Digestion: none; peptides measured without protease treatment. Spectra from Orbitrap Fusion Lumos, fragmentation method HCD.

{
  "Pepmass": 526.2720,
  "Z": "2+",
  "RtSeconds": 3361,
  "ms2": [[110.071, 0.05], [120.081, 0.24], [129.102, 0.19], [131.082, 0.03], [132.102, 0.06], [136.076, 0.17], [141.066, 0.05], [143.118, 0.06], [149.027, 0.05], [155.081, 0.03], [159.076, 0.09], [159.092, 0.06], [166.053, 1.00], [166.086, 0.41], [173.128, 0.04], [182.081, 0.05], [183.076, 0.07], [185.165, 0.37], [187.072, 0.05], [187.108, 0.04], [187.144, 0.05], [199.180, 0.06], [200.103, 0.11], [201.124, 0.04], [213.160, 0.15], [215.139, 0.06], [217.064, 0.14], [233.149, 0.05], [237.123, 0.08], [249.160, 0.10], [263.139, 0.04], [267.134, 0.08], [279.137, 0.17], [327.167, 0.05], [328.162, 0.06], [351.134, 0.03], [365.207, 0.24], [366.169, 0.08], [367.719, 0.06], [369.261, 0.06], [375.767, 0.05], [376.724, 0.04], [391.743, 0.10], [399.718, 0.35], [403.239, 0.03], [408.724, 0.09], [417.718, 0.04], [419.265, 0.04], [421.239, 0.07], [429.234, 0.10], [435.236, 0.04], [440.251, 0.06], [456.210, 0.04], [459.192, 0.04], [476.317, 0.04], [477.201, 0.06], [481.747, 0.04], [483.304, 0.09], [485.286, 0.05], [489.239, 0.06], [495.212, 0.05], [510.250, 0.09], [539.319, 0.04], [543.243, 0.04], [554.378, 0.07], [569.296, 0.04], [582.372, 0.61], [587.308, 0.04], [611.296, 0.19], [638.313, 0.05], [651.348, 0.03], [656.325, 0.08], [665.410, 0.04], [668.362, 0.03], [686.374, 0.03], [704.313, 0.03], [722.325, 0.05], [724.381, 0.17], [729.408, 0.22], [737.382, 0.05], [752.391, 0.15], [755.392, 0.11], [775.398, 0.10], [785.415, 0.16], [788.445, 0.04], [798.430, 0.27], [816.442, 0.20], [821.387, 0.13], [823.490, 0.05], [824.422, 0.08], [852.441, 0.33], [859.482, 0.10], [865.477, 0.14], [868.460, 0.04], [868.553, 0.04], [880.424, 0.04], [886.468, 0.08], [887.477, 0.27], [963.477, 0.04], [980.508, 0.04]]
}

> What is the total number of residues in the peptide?
It has 9 residues.

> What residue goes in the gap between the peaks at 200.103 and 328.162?
The separation is 128.059, consistent with glutamine (Q) at residue mass 128.059.

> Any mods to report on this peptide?
No, none to report.

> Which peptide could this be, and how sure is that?
AQQITGMRF (99%)

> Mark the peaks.
y1 166.086, y4 510.250, y5 611.296, y6 724.381, y7 852.441, b2 200.103, b3 328.162, y7-H2O++ 417.718, y8-NH3 963.477, y8-H2O++ 481.747, b2-NH3 183.076, immonium F 120.081

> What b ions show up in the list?
b2 and b3.

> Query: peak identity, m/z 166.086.
m/z 166.086, ion y1, the last residue (F), charge 1+.